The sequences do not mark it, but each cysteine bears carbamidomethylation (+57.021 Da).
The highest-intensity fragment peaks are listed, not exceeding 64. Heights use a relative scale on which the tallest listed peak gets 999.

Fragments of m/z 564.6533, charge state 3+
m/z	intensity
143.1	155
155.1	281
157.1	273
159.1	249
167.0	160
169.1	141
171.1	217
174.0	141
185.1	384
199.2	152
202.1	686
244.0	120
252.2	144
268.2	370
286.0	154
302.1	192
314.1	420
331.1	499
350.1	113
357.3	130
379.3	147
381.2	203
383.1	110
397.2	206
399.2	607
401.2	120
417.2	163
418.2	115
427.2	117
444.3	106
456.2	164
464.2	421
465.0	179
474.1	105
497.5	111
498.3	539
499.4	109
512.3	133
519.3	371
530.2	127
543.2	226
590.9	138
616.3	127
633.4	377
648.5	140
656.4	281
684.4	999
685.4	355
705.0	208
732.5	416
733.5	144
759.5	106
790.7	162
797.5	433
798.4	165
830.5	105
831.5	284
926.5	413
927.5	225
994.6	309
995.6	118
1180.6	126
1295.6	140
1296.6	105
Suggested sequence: IGIIDGEYVVNPTR(+10)K(+8), probability 0.99
PTMs: a heavy SILAC label on R14 and a heavy SILAC label on K15; Error: +0.5 ppm; Matched intensity: 28%; Protein's organism: Homo sapiens; Neutral mass: 1690.938 Da
Labelled peaks:
a(2) 143.1
y(1) 155.1
b(2) 171.1
b(4)-H2O 379.3
b(4) 397.2
b(5) 512.3
y(4) 519.3
b(10)^2 530.2
y(10)^2 590.9
y(5)-NH3 616.3
y(5) 633.4
y(11)^2 648.5
y(12)^2 705.0
y(6) 732.5
y(6) M+1 733.5
y(7) 831.5
y(8) 994.6
y(8) M+1 995.6
y(10) 1180.6
y(11) 1295.6
y(11) M+1 1296.6

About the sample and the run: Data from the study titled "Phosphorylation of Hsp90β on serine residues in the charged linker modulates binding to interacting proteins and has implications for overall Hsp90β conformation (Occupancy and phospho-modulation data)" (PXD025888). This sample is of Homo sapiens origin. The data come from Orbitrap Fusion. Fragment tolerance: 0.5 m/z.